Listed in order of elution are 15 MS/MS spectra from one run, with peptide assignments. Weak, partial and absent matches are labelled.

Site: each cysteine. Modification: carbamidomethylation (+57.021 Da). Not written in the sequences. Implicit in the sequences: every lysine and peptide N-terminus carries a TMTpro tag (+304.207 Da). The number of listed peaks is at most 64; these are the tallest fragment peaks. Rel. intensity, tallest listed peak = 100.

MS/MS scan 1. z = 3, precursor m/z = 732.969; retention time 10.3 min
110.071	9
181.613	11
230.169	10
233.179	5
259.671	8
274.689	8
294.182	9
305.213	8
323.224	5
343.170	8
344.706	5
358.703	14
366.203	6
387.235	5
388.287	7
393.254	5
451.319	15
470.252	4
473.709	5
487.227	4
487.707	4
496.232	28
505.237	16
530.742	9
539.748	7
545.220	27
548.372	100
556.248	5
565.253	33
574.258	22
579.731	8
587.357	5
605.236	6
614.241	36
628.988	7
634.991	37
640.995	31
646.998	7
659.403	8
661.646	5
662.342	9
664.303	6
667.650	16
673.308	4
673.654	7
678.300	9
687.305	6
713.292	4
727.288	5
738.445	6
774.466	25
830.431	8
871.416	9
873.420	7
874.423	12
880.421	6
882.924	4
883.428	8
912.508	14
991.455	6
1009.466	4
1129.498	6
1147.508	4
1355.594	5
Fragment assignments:
m/z 451.319: y1
m/z 548.372: y2
m/z 274.689: y2^2
m/z 774.466: y4
m/z 259.671: b2^2
m/z 343.170: b3^2
m/z 487.707: b5^2
m/z 545.220: b6^2
m/z 659.403: y3-H2O
m/z 587.357: b3-H3PO4
m/z 294.182: b3-H3PO4^2
m/z 358.703: b4-H3PO4^2
m/z 991.455: b6-H3PO4
m/z 496.232: b6-H3PO4^2
m/z 579.731: b7-H3PO4^2
m/z 727.288: precursor-NH3^3
m/z 305.213: tag ion
Best candidate: GRS(+79.97)ECDS(+79.97)S(+79.97)PEPK, probability 99%

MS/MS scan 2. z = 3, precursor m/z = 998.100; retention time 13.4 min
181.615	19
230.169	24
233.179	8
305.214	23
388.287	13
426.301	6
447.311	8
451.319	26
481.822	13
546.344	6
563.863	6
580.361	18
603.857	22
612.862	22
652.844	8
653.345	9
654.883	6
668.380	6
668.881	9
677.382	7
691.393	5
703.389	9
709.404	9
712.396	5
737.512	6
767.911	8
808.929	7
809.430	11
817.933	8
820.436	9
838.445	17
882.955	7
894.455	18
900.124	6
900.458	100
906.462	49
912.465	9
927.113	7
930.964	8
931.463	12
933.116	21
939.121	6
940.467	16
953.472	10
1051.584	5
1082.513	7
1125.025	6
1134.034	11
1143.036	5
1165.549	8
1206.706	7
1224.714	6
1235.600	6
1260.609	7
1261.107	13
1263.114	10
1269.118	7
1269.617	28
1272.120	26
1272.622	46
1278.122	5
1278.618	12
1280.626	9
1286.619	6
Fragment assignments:
m/z 451.319: y1
m/z 580.361: y2
m/z 709.404: y3
m/z 838.445: y4
m/z 953.472: y5
m/z 1082.513: y6
m/z 737.512: b1
m/z 447.311: b2^2
m/z 652.844: b5^2
m/z 691.393: y3-H2O
m/z 820.436: y4-H2O
m/z 1165.549: y7-H3PO4
m/z 481.822: b3-H3PO4^2
m/z 546.344: b4-H3PO4^2
m/z 1206.706: b5-H3PO4
m/z 603.857: b5-H3PO4^2
m/z 668.380: b6-H3PO4^2
m/z 305.214: tag ion
m/z 653.345: b5^2+i
m/z 668.881: b6-H3PO4^2+i
Best candidate: KRS(+79.97)EDES(+79.97)ET(+79.97)EDEEEK, probability 98%

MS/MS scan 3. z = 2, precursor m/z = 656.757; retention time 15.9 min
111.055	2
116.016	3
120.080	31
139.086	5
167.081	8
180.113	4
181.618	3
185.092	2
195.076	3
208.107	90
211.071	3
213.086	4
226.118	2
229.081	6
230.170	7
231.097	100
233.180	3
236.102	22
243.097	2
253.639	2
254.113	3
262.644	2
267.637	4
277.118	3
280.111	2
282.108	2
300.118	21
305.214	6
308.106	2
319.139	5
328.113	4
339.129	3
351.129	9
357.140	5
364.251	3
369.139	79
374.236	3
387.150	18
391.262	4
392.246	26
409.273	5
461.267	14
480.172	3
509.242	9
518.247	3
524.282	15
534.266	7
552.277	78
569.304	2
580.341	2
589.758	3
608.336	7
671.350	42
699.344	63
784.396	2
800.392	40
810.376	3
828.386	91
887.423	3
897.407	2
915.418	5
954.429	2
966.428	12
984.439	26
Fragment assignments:
m/z 231.097: y2
m/z 392.246: b1
m/z 552.277: b2
m/z 699.344: b3
m/z 828.386: b4
m/z 915.418: b5
m/z 213.086: y2-H2O
m/z 300.118: y3-H3PO4
m/z 387.150: y4-H3PO4
m/z 534.266: b2-H2O
m/z 810.376: b4-H2O
m/z 897.407: b5-H2O
m/z 984.439: b6-H3PO4
m/z 364.251: a1
m/z 524.282: a2
m/z 671.350: a3
m/z 800.392: a4
m/z 887.423: a5
m/z 277.118: int(FE)
m/z 280.111: int(CF-CO)
m/z 308.106: int(CF)
m/z 120.080: imm. F
m/z 305.214: tag ion
Best candidate: SCFESS(+79.97)PD, probability 99%

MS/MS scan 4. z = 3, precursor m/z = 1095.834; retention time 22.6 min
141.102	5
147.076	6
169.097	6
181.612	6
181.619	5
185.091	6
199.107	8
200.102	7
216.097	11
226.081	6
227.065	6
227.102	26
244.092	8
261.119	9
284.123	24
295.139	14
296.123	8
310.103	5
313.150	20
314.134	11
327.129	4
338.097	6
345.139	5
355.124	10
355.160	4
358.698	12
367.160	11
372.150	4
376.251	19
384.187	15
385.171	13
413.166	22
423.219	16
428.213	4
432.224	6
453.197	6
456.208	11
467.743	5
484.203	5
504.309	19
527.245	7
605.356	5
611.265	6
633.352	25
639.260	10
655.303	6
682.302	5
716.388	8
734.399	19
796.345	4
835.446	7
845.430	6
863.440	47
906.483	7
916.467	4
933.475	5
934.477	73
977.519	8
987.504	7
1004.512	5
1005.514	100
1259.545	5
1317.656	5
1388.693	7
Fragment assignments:
m/z 147.076: y1
m/z 261.119: y2
m/z 1259.545: y12
m/z 376.251: b1
m/z 504.309: b2
m/z 633.352: b3
m/z 734.399: b4
m/z 863.440: b5
m/z 934.477: b6
m/z 1005.514: b7
m/z 1317.656: b10
m/z 1388.693: b11
m/z 244.092: y2-NH3
m/z 372.150: y3-H2O
m/z 716.388: b4-H2O
m/z 845.430: b5-H2O
m/z 916.467: b6-H2O
m/z 987.504: b7-H2O
m/z 605.356: a3
m/z 835.446: a5
m/z 906.483: a6
m/z 977.519: a7
m/z 141.102: int(AP-CO)
m/z 169.097: int(AP)
m/z 185.091: int(PS)
m/z 199.107: int(EP-CO)
m/z 200.102: int(QA)
m/z 216.097: int(SQ)
m/z 227.102: int(EP)
m/z 284.123: int(PAD)
m/z 295.139: int(PSQ-H2O)
m/z 296.123: int(PES-H2O)
m/z 313.150: int(PSQ)
m/z 314.134: int(PES)
m/z 327.129: int(SQE-H2O)
m/z 345.139: int(SQE)
m/z 355.160: int(APAD)
m/z 384.187: int(APSQ)
m/z 385.171: int(PESA)
m/z 413.166: int(PADE)
m/z 453.197: int(EPEP)
m/z 456.208: int(PESAA)
m/z 527.245: int(PESAAA)
m/z 611.265: int(PEPESA)
m/z 639.260: int(PADEPE)
Best candidate: AQETEAAPSQAPADEPEPESAAAQSQENQ, probability 90%

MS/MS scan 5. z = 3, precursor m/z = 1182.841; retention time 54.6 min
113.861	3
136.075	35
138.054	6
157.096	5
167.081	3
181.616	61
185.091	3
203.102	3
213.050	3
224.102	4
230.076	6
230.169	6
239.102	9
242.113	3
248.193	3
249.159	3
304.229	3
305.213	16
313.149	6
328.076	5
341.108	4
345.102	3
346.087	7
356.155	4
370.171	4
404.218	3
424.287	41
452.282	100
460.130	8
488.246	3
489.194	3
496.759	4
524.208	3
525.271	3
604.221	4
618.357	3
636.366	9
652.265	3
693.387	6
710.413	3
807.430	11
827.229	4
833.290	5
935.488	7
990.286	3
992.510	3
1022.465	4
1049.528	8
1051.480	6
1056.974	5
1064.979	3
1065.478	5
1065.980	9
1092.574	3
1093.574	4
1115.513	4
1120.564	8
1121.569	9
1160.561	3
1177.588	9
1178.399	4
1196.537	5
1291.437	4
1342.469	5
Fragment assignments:
m/z 239.102: y2
m/z 489.194: y4
m/z 604.221: y5
m/z 833.290: y7
m/z 1178.399: y10
m/z 452.282: b1
m/z 636.366: b3
m/z 693.387: b4
m/z 807.430: b5
m/z 935.488: b6
m/z 992.510: b7
m/z 1049.528: b8
m/z 1120.564: b9
m/z 1177.588: b10
m/z 618.357: b3-H2O
m/z 1160.561: b10-NH3
m/z 424.287: a1
m/z 1092.574: a9
m/z 157.096: int(PS-CO)
m/z 167.081: int(PS-H2O)
m/z 185.091: int(PS)
m/z 224.102: int(PSG-H2O)
m/z 230.076: int(DN)
m/z 242.113: int(PSG)
m/z 313.149: int(PSQ)
m/z 345.102: int(DND)
m/z 356.155: int(PSGN)
m/z 370.171: int(GPSQ)
m/z 460.130: int(DNDD)
m/z 136.075: imm. Y
m/z 305.213: tag ion
m/z 1093.574: a9+i
m/z 1121.569: b9+i
Best candidate: FPSGNQGGAGPSQGSGGGTGGSVYTEDNDDDLYG and a sodium ion in place of a proton (+21.982 Da), position not fixed by the fragments, probability 40%

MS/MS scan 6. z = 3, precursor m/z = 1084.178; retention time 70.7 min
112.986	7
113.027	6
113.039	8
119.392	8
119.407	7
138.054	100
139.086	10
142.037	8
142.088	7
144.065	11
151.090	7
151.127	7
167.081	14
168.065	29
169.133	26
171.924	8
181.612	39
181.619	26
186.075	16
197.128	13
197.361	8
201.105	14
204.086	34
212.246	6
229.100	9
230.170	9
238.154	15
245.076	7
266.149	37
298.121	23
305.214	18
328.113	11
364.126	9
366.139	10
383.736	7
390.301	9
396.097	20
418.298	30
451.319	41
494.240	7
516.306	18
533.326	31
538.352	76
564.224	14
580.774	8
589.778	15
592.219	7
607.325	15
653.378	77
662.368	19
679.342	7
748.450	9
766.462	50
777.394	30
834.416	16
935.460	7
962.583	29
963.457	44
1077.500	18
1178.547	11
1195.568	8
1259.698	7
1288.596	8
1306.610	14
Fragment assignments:
m/z 451.319: y1
m/z 538.352: y2
m/z 653.378: y3
m/z 766.462: y4
m/z 383.736: y4^2
m/z 962.583: y6
m/z 418.298: b1
m/z 533.326: b2
m/z 662.368: b3
m/z 777.394: b4
m/z 834.416: b5
m/z 963.457: b6
m/z 1077.500: b7
m/z 1178.547: b8
m/z 1306.610: b9
m/z 748.450: y4-H2O
m/z 516.306: y7-H2O^2
m/z 1259.698: y9-H2O
m/z 1288.596: b9-H2O
m/z 390.301: a1
m/z 935.460: a6
m/z 169.133: int(PV-CO)
m/z 197.128: int(PV)
m/z 201.105: int(PM-CO)
m/z 229.100: int(PM)
m/z 245.076: int(DE)
m/z 305.214: tag ion
Best candidate: IDEDGENTQIEDT(+79.97)EPMSPVLN(+0.98)SK, probability 90%

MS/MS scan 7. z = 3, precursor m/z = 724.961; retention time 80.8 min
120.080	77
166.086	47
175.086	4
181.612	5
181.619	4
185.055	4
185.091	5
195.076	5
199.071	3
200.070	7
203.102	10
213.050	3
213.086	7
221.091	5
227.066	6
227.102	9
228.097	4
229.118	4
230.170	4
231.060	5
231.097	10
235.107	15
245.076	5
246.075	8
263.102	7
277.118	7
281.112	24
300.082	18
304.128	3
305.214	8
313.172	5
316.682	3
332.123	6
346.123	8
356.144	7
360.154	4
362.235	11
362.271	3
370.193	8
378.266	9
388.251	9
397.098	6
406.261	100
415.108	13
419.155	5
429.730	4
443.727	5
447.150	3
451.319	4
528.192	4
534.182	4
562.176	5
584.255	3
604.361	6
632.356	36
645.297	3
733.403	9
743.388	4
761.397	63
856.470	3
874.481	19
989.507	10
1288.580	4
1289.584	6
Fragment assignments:
m/z 166.086: y1
m/z 281.112: y2
m/z 406.261: b1
m/z 632.356: b3
m/z 761.397: b4
m/z 874.481: b5
m/z 989.507: b6
m/z 263.102: y2-H2O
m/z 743.388: b4-H2O
m/z 856.470: b5-H2O
m/z 1288.580: b9-H3PO4
m/z 378.266: a1
m/z 604.361: a3
m/z 733.403: a4
m/z 203.102: int(ET-CO)
m/z 213.086: int(ET-H2O)
m/z 227.066: int(ED-H2O)
m/z 227.102: int(PE)
m/z 229.118: int(LD)
m/z 231.060: int(DD)
m/z 231.097: int(ET)
m/z 245.076: int(ED)
m/z 277.118: int(FE)
m/z 346.123: int(TED)
m/z 356.144: int(PEE)
m/z 584.255: int(PEELD)
m/z 120.080: imm. F
m/z 305.214: tag ion
Best candidate: TPEELDDS(+79.97)DFETEDF, probability 70% / TPEELDDSDFET(+79.97)EDF, probability 30%
Localization is not certain.

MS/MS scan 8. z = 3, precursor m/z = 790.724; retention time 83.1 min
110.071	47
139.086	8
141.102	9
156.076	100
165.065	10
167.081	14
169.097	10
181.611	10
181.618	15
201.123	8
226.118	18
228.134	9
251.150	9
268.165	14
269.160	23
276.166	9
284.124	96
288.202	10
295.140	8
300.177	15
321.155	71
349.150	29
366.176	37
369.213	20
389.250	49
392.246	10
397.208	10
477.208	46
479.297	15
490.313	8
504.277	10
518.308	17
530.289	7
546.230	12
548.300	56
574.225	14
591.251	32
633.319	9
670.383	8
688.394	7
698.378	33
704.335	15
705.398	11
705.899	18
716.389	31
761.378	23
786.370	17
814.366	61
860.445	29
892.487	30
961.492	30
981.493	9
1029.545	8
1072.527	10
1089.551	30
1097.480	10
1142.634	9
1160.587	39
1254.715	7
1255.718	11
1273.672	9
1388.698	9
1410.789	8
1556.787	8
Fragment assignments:
m/z 276.166: y2
m/z 389.250: y3
m/z 504.277: y4
m/z 633.319: y5
m/z 761.378: y6
m/z 860.445: y7
m/z 961.492: y8
m/z 1089.551: y9
m/z 1160.587: y10
m/z 1273.672: y11
m/z 1388.698: y12
m/z 1556.787: y14
m/z 392.246: b1
m/z 814.366: b5
m/z 1097.480: b8
m/z 1072.527: y9-NH3
m/z 548.300: b3-H3PO4
m/z 716.389: b5-H3PO4
m/z 786.370: a5
m/z 284.124: int(PAD)
m/z 397.208: int(PADI)
Best candidate: SSS(+79.97)PAPADIAQTVQEDLRT, probability 75% / SS(+79.97)SPAPADIAQTVQEDLRT, probability 25%
Localization is not certain.

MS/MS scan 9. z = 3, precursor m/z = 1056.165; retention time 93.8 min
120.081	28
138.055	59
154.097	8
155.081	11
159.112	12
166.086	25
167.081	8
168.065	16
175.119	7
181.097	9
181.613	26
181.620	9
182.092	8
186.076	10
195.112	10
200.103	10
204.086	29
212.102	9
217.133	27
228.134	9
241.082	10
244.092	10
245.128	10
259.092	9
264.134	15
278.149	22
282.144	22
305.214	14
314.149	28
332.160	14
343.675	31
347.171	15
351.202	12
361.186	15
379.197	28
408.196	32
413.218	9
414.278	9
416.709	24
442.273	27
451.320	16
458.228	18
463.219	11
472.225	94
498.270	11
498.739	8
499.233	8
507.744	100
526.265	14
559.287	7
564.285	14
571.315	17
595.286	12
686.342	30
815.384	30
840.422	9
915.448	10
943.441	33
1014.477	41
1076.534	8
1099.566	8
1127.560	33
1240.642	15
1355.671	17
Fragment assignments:
m/z 166.086: y1
m/z 1076.534: y10
m/z 442.273: b1
m/z 571.315: b2
m/z 686.342: b3
m/z 343.675: b3^2
m/z 815.384: b4
m/z 408.196: b4^2
m/z 943.441: b5
m/z 472.225: b5^2
m/z 1014.477: b6
m/z 507.744: b6^2
m/z 1127.560: b7
m/z 564.285: b7^2
m/z 1240.642: b8
m/z 1355.671: b9
m/z 347.171: y3-H2O
m/z 463.219: b5-H2O^2
m/z 498.739: b6-H2O^2
m/z 499.233: b6-NH3^2
m/z 414.278: a1
m/z 915.448: a5
m/z 1099.566: a7
m/z 195.112: int(PP)
m/z 200.103: int(QA)
m/z 217.133: int(PF-CO)
m/z 228.134: int(VQ)
m/z 244.092: int(DQ)
m/z 245.128: int(PF)
m/z 264.134: int(PPS-H2O)
m/z 282.144: int(PPS)
m/z 314.149: int(SPF-H2O)
m/z 332.160: int(SPF)
m/z 379.197: int(PPPS)
m/z 526.265: int(PPSPF)
m/z 559.287: int(PFSVQ)
m/z 120.081: imm. F
m/z 305.214: tag ion
Best candidate: HEDEQALLDQNSQT(+79.97)PPPSPFSVQAF, probability 65% / HEDEQALLDQNSQTPPPS(+79.97)PFSVQAF, probability 10% / HEDEQALLDQNS(+79.97)QTPPPSPFSVQAF, probability 10%
Localization is not certain.

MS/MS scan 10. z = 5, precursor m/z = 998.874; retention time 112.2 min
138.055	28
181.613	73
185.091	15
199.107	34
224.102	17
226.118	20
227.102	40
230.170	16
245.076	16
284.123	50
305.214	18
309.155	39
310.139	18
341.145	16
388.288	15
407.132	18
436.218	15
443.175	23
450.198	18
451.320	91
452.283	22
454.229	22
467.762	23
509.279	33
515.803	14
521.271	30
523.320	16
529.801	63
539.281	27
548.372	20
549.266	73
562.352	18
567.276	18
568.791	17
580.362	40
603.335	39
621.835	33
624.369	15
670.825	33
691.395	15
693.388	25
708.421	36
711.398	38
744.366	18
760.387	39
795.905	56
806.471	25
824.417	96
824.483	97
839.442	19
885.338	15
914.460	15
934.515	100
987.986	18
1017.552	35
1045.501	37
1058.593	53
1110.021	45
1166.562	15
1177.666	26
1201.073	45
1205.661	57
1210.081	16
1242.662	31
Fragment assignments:
m/z 451.320: y1
m/z 580.362: y2
m/z 708.421: y3
m/z 934.515: y5
m/z 467.762: y5^2
m/z 670.825: y8^2
m/z 452.283: b1
m/z 523.320: b2
m/z 624.369: b3
m/z 711.398: b4
m/z 824.483: b5
m/z 1058.593: b7
m/z 529.801: b7^2
m/z 1205.661: b8
m/z 603.335: b8^2
m/z 760.387: b11^2
m/z 795.905: b12^2
m/z 824.417: b13^2
m/z 987.986: b16^2
m/z 1045.501: b17^2
m/z 1110.021: b18^2
m/z 1166.562: b19^2
m/z 1210.081: b20^2
m/z 562.352: y2-H2O
m/z 691.395: y3-NH3
m/z 1017.552: y6-H3PO4
m/z 509.279: y6-H3PO4^2
m/z 549.266: y6-H2O^2
m/z 1242.662: y8-H3PO4
m/z 621.835: y8-H3PO4^2
m/z 693.388: b4-H2O
m/z 806.471: b5-H2O
m/z 914.460: b15-H2O^2
m/z 1201.073: b20-H2O^2
m/z 1177.666: a8
m/z 185.091: int(PS)
m/z 199.107: int(PT)
m/z 226.118: int(PQ)
m/z 227.102: int(PE)
m/z 245.076: int(ED)
m/z 284.123: int(PEG)
m/z 407.132: int(PQT(+79.97))
m/z 443.175: int(PTED)
m/z 305.214: tag ion
Best candidate: FATSLPHFPGCAGPTEDELSLPEGPS(+79.97)VPSSSLPQT(+79.97)PEQEK at M+1, probability 25% / FATSLPHFPGCAGPTEDELSLPEGPSVPS(+79.97)SSLPQT(+79.97)PEQEK at M+1, probability 25% / FATSLPHFPGCAGPTEDELSLPEGPSVPSS(+79.97)SLPQT(+79.97)PEQEK at M+1, probability 25% / FATSLPHFPGCAGPTEDELSLPEGPSVPSSS(+79.97)LPQT(+79.97)PEQEK at M+1, probability 15%
Localization is not certain.

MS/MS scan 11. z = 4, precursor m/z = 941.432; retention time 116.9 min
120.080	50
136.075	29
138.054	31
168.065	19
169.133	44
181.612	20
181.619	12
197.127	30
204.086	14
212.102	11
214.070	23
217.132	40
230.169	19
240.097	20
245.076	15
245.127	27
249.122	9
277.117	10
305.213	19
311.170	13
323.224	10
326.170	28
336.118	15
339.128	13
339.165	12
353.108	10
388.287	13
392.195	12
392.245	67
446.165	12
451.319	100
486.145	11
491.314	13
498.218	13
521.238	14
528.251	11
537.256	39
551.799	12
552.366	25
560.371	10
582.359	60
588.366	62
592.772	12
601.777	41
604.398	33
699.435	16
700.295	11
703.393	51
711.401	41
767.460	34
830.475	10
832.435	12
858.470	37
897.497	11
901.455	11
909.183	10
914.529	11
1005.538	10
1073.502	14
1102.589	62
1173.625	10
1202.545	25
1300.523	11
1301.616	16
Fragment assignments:
m/z 451.319: y1
m/z 582.359: y2
m/z 711.401: y3
m/z 858.470: y4
m/z 1005.538: y5
m/z 1102.589: y6
m/z 551.799: y6^2
m/z 1173.625: y7
m/z 392.245: b1
m/z 588.366: b3
m/z 703.393: b4
m/z 832.435: b5
m/z 1300.523: b9
m/z 1073.502: b8-H3PO4
m/z 1202.545: b9-H3PO4
m/z 1301.616: b10-H3PO4
m/z 560.371: a3
m/z 169.133: int(PV-CO)
m/z 197.127: int(PV)
m/z 217.132: int(PF-CO)
m/z 245.076: int(DE)
m/z 245.127: int(PF)
m/z 249.122: int(FE-CO)
m/z 277.117: int(FE)
m/z 326.170: int(PVE)
m/z 336.118: int(YGD)
m/z 392.195: int(PFF)
m/z 498.218: int(PVEN(+0.98)G)
m/z 521.238: int(PFFE)
m/z 120.080: imm. F
m/z 136.075: imm. Y
m/z 305.213: tag ion
Best candidate: SPVDES(+79.97)GDEVQYGDVPVEN(+0.98)GMAPFFEMK, probability 70% / SPVDES(+79.97)GDEVQ(+0.98)YGDVPVENGMAPFFEMK, probability 15%

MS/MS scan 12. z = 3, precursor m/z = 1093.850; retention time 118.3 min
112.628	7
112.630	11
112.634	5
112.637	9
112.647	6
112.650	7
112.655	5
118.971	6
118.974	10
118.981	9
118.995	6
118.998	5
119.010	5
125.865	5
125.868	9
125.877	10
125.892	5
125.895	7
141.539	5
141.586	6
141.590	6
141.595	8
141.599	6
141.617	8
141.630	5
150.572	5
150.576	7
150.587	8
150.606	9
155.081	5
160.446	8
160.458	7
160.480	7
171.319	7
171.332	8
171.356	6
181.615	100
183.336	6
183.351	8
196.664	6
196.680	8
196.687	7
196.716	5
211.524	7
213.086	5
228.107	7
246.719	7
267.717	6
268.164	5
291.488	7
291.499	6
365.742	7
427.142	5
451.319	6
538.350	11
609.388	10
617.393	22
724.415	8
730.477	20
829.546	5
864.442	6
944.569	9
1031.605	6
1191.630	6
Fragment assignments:
m/z 451.319: y1
m/z 538.350: y2
m/z 609.388: y3
m/z 724.415: y4
m/z 617.393: b4
m/z 730.477: b5
m/z 829.546: b6
m/z 944.569: b7
m/z 1031.605: b8
m/z 1191.630: b9
Best candidate: ALGALVDSCAPGLCPDWDS(+79.97)WDASK, probability 90%

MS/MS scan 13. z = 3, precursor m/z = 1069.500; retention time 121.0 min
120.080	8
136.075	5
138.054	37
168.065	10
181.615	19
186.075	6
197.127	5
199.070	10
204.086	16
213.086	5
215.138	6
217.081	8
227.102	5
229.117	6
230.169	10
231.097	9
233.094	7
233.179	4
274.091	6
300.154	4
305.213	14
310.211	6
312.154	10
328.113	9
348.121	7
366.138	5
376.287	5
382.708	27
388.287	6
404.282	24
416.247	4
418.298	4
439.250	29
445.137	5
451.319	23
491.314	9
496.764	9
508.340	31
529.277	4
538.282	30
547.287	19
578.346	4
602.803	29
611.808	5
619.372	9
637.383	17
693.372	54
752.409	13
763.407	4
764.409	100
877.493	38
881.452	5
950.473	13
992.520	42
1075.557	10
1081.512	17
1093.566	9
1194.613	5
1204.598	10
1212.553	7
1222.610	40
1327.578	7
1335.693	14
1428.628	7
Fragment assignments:
m/z 451.319: y1
m/z 508.340: y2
m/z 637.383: y3
m/z 752.409: y4
m/z 881.452: y5
m/z 404.282: b1
m/z 491.314: b2
m/z 578.346: b3
m/z 693.372: b4
m/z 764.409: b5
m/z 877.493: b6
m/z 992.520: b7
m/z 1093.566: b8
m/z 1222.610: b9
m/z 1335.693: b10
m/z 619.372: y3-H2O
m/z 950.473: y6-H3PO4
m/z 1081.512: y7-H3PO4
m/z 1212.553: y8-H3PO4
m/z 1327.578: y9-H3PO4
m/z 1428.628: y10-H3PO4
m/z 1075.557: b8-H2O
m/z 1204.598: b9-H2O
m/z 376.287: a1
m/z 1194.613: a9
m/z 197.127: int(LT-H2O)
m/z 199.070: int(DT-H2O)
m/z 213.086: int(TE-H2O)
m/z 215.138: int(LT)
m/z 217.081: int(DT)
m/z 229.117: int(LD)
m/z 231.097: int(TE)
m/z 233.094: int(TM)
m/z 300.154: int(DAL)
m/z 348.121: int(MTD)
m/z 305.213: tag ion
Best candidate: VSSDALDTELLTMTDMMS(+79.97)EDEGK, probability 90%

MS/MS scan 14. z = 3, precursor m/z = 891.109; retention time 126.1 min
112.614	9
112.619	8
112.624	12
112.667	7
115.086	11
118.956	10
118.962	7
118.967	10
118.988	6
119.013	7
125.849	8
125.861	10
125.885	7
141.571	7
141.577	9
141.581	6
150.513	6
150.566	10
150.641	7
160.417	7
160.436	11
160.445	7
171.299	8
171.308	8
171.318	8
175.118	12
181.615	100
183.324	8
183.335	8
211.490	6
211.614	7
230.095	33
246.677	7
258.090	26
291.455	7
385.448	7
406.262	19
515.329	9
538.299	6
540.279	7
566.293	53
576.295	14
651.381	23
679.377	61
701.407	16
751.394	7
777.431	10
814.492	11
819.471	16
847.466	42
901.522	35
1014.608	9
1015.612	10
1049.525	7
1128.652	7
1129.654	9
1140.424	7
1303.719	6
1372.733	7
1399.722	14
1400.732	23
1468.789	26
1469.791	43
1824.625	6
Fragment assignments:
m/z 175.118: y1
m/z 515.329: y4
m/z 701.407: y5
m/z 814.492: y6
m/z 901.522: y7
m/z 1014.608: y8
m/z 1128.652: y9
m/z 406.262: b1
m/z 566.293: b2
m/z 679.377: b3
m/z 847.466: b5
m/z 1468.789: y13-H3PO4
m/z 538.299: a2
m/z 651.381: a3
m/z 819.471: a5
m/z 1015.612: y8+i
m/z 1129.654: y9+i
m/z 1469.791: y13-H3PO4+i
Best candidate: TCLPAPCPSSS(+79.97)NISLWNILR at M+1, probability 40% / TCLPAPCPSS(+79.97)SNISLWNILR at M+1, probability 30% / TCLPAPCPS(+79.97)SSNISLWNILR at M+1, probability 30%
Localization is not certain.

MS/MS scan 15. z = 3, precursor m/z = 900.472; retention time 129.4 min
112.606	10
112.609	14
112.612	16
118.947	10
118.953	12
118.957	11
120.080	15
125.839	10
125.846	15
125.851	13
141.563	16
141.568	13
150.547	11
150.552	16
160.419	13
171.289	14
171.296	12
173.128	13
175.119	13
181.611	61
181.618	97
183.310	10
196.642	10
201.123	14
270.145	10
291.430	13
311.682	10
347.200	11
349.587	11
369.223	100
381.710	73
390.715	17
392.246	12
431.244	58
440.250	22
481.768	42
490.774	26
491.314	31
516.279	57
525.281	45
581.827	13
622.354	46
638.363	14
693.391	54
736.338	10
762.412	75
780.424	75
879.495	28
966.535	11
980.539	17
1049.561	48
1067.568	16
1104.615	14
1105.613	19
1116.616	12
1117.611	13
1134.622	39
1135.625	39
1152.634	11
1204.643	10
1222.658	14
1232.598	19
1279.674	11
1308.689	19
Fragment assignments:
m/z 175.119: y1
m/z 369.223: y3
m/z 736.338: y6
m/z 1232.598: y12
m/z 392.246: b1
m/z 491.314: b2
m/z 622.354: b3
m/z 693.391: b4
m/z 780.424: b5
m/z 879.495: b6
m/z 980.539: b7
m/z 1067.568: b8
m/z 525.281: y5-H3PO4
m/z 638.363: y6-H3PO4
m/z 966.535: y10-H3PO4
m/z 1134.622: y12-H3PO4
m/z 1308.689: y14-H3PO4
m/z 762.412: b5-H2O
m/z 1049.561: b8-H2O
m/z 173.128: int(VT-CO)
m/z 201.123: int(VT)
m/z 1135.625: y12-H3PO4+i
Best candidate: SVMASVTSLLSSPASAAVLSS(+79.97)PPR, probability 90% / SVMASVTSLLSSPASAAVLS(+79.97)SPPR, probability 5%
Localization is not certain.

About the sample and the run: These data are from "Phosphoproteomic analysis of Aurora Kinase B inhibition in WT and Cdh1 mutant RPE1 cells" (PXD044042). The sample analysed here came from Homo sapiens. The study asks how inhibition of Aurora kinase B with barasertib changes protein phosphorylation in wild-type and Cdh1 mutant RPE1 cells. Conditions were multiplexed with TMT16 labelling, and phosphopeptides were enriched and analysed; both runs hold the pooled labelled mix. Experimental condition: strain: RPE1; material: cells; tmt mix: wild type and Cdh1 mutant, barasertib and untreated. Proteolysis was carried out with trypsin. MS instrument: Orbitrap Eclipse | fragmentation: HCD.